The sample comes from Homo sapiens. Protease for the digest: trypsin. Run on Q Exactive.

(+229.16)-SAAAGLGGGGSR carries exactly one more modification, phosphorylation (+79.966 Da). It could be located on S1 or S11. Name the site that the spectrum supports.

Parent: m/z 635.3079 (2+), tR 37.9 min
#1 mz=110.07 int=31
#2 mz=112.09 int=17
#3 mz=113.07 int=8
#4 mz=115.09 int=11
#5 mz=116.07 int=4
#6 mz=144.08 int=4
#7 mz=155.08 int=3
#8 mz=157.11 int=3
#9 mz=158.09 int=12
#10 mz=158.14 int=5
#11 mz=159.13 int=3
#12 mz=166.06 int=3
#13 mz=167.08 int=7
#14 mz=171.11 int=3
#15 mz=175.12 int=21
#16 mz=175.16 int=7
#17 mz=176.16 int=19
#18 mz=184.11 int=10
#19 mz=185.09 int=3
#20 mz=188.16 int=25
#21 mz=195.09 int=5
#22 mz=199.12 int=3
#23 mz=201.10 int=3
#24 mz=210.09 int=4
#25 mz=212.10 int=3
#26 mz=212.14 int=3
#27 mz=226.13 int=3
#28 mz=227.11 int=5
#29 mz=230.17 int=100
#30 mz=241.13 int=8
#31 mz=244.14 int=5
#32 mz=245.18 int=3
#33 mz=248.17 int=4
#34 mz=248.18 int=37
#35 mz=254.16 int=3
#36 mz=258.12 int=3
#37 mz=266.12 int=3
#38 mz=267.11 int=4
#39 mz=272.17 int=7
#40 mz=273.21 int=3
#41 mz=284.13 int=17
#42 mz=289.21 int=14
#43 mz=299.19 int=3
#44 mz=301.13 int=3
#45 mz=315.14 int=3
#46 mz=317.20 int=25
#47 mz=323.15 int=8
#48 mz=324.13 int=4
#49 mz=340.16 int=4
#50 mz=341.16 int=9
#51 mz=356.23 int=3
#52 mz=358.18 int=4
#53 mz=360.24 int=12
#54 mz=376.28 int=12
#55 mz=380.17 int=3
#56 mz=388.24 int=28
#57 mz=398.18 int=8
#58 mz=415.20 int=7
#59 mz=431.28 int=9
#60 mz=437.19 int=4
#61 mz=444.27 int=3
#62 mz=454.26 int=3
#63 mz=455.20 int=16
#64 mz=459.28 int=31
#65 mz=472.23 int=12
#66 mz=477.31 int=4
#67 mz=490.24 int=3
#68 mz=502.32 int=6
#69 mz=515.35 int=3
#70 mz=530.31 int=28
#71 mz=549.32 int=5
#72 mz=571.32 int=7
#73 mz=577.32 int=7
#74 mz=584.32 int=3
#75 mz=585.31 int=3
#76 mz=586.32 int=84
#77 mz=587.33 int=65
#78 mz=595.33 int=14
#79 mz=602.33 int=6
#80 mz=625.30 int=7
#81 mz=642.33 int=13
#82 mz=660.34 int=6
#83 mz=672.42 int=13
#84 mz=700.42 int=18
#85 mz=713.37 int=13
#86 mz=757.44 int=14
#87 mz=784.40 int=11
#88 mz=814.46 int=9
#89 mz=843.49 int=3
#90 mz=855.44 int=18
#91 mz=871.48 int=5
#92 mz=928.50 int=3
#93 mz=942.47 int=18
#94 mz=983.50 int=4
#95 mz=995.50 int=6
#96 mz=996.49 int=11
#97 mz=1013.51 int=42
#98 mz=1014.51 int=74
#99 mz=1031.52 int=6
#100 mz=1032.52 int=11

The modification is assigned to S11: (+229.16)-SAAAGLGGGGS(+79.97)R. The ion evidence from b3 at 459.28, b4 at 530.31 and b5 at 587.33 matches a modified S11 and not a modification on S1.

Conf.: 0.90
Peak assignments:
mz,ion
112.09,imm(R-NH3)
157.11,y1-H2O
158.09,y1-NH3
175.12,y1
230.17,tag ion
244.14,y2-H3PO4
289.21,a1
317.20,b1
358.18,y4-H3PO4
360.24,a2
388.24,b2
415.20,y5-H3PO4
431.28,a3
459.28,b3
472.23,y6-H3PO4
502.32,a4
530.31,b4
585.31,y7-H3PO4
586.32,precursor-H3PO4++
587.33,b5
642.33,y8-H3PO4
672.42,a6
700.42,b6
713.37,y9-H3PO4
757.44,b7
784.40,y10-H3PO4
814.46,b8
843.49,a9
855.44,y11-H3PO4
871.48,b9
928.50,b10